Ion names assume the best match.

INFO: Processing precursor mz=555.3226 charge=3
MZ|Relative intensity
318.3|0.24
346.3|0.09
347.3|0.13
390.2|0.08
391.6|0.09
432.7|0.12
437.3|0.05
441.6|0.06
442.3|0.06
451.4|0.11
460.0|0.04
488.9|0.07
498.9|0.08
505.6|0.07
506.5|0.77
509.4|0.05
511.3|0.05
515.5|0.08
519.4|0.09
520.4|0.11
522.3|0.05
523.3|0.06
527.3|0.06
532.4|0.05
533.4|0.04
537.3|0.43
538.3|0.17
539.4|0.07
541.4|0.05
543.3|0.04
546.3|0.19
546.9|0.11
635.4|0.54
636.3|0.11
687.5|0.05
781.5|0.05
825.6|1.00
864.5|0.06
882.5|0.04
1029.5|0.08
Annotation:
451.4,y1
635.4,y3
318.3,y3(2+)
541.4,y7(2+)
781.5,b4
882.5,b5
1029.5,b6
515.5,b6(2+)
520.4,y2-H2O
532.4,y7-H2O(2+)
864.5,b5-H2O
432.7,b5-H2O(2+)
506.5,b6-H2O(2+)
391.6,y4(2+) or b4(2+)
636.3,y3 iso1
First choice: [TMTpro]-DYVVTFPSK[TMTpro], probability 99%
Modified residues: a TMTpro tag on the N-terminus and a TMTpro tag on K9
Calculated monoisotopic mass: 1662.9478 Da
Mass error: -1.1 ppm
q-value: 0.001
Protein match: DIS3-like exonuclease 1 (DIS3L, Q8TF46)
Protein's organism: Homo sapiens

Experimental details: This one is from Homo sapiens. Recorded for this sample: strain: HEK293; material: streptavidin pulldown of cell lysate; extract: biotinylated proteins (BASU proximity labelling, streptavidin enrichment); mixed conditions: ZIKV sfRNA-BoxB or control RNA motif, Zika virus or mock infection. Digestion of the proteins employed trypsin. MS/MS on Q Exactive HF, fragmentation by CID. Fragment tolerance: 0.5 m/z.